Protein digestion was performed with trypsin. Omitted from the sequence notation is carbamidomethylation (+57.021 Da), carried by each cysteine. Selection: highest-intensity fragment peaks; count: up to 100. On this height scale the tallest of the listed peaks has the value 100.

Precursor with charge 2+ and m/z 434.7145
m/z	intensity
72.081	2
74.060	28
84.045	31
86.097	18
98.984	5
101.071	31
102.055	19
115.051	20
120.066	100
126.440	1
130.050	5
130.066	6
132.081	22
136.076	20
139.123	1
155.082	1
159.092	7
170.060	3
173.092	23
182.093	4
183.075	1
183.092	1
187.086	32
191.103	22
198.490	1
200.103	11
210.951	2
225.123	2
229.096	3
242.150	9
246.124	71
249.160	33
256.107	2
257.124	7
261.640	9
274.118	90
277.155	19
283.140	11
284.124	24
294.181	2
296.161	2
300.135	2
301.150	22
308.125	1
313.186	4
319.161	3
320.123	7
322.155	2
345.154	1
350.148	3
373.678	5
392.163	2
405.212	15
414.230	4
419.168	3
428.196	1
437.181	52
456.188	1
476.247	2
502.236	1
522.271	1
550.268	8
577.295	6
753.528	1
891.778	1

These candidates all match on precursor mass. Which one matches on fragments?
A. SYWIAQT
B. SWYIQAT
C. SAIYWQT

Best fit: B

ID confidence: 95%
Explained peaks: 120.066 (y1); 274.118 (b2); 246.124 (a2); 437.181 (b3); 249.160 (internal YI-CO); 84.045 (imm. Q-NH3); 101.071 (imm. Q); 74.060 (imm. T); 173.092 (y2-H2O); 301.150 (y3-H2O); 191.103 (y2); 136.076 (imm. Y); 102.055 (y1-H2O); 277.155 (internal YI); 86.097 (imm. L/I); 405.212 (internal YIQ); 200.103 (internal QA); 242.150 (internal IQ); 550.268 (b4); 159.092 (imm. W); 577.295 (y5-H2O); 313.186 (internal IQA); 414.230 (y4-H2O); 350.148 (internal WY); 419.168 (b3-H2O); 319.161 (y3); 322.155 (internal WY-CO); 476.247 (internal YIQA); 256.107 (b2-H2O); 522.271 (a4)